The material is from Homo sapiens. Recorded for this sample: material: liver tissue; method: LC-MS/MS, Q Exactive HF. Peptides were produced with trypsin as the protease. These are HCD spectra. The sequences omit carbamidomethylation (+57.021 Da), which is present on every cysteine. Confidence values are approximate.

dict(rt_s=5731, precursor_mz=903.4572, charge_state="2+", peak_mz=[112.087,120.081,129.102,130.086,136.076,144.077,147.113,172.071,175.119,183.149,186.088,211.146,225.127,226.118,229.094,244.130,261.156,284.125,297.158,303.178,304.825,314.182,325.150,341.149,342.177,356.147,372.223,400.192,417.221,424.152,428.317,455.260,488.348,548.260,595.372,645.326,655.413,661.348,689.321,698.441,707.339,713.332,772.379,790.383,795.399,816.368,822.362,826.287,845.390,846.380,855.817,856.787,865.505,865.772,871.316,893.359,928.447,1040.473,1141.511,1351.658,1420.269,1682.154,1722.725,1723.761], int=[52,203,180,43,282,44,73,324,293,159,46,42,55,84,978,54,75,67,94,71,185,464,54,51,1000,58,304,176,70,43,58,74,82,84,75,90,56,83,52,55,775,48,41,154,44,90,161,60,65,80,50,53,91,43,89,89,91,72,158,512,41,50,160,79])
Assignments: y1 +K at 147.113, y2 +N at 261.156, y6 at 707.339, y7 +D at 822.362, y9 +FA at 1040.473, y10 +T at 1141.511, y12 +PL at 1351.658, b1 +[+43.0058]-Q at 172.071, b2 +G at 229.094, b3 +L at 342.177, b4 +L at 455.260, y1-H2O at 129.102, y1-NH3 at 130.086, y2-NH3 at 244.130, y6-H2O at 689.321, b3-NH3 at 325.150, a1 at 144.077, a3 at 314.182, internal-LP-CO at 183.149, internal-LP at 211.146, internal-ADP at 284.125, internal-PLTFAD at 645.326, Imm-F at 120.081, Imm-Y at 136.076
Likeliest peptide: [+43.0058]-QGLLPLTFADPADYNK (confidence 99%)
Calculated mass: 1804.8996 Da; Precursor error: +0.2 ppm; Cleavages seen: 10 of 15; Observed mass: 1804.900 Da; Order not shown by the fragments: P5-L6, F8-A9, P11-Y14